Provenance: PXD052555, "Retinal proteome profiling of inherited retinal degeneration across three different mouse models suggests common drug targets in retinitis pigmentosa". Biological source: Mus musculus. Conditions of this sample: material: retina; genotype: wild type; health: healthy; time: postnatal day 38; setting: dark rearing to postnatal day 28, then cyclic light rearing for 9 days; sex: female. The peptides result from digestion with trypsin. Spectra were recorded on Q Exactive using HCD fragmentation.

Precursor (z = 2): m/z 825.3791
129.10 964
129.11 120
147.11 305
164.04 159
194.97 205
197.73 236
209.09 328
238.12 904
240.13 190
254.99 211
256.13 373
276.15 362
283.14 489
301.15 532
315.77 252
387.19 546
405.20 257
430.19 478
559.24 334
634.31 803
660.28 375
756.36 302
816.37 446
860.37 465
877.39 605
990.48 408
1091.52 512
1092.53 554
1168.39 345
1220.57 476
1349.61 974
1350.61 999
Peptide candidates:
1. [Carbamidomethyl]-DKEETIQDTQEEK 0.75
Neutral mass: 1648.744 Da
Labelled peaks: 129.10 y1-H2O; 147.11 y1; 276.15 y2; 283.14 b2-H2O; 301.15 b2; 387.19 b6²⁺; 405.20 y3; 430.19 b3; 559.24 b4; 634.31 y5; 660.28 b5; 816.37 parent-H2O²⁺; 860.37 y7-NH3; 877.39 y7; 990.48 y8; 1091.52 y9; 1092.53 y9 13C; 1220.57 y10; 1349.61 y11; 1350.61 y11 13C